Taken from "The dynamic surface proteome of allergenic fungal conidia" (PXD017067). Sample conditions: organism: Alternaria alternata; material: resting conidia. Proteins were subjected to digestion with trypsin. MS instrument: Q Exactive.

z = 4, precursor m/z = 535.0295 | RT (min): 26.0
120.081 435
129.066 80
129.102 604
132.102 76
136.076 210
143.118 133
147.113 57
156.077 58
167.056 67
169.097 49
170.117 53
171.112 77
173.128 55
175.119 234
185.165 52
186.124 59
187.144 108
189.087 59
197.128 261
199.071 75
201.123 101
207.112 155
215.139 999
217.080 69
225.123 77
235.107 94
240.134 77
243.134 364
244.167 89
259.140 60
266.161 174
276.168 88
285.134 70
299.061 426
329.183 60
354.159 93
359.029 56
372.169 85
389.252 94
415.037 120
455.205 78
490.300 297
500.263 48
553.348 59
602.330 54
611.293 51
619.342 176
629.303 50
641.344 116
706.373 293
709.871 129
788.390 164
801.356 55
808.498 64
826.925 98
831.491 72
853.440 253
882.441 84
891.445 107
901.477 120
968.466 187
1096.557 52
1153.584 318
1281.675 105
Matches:
1. IEIESFHKGKDFSETLTR - very strong
Modified residues: none | Chemical formula: C95H149N25O31 | Theoretical neutral mass: 2136.0851 Da | Mass error: +1.8 ppm | Share of listed intensity explained: 60% | Cleavages seen: 15 of 17 | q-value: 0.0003 | Neutral mass: 2136.089 Da | Residues the ladder does not order: I1-E2, S5-F6
Peak annotations:
175.12 y1
276.17 y2
389.25 y3
490.30 y4
619.34 y5
706.37 y6
853.44 y7
968.47 y8
1096.56 y9
1153.58 y10
1281.68 y11
641.34 y11^2+
709.87 y12^2+
826.93 y14^2+
891.45 y15^2+
243.13 b2
259.14 y2-NH3
186.12 y3-H2O^2+
882.44 y15-H2O^2+
225.12 b2-H2O
215.14 a2
189.09 internal-ES-CO
199.07 internal-ES-H2O
207.11 internal-SF-CO
217.08 internal-ES
235.11 internal-SF
266.16 internal-HK
285.13 internal-FH
354.16 internal-SFH-H2O
372.17 internal-SFH
500.26 internal-SFHK
120.08 F immonium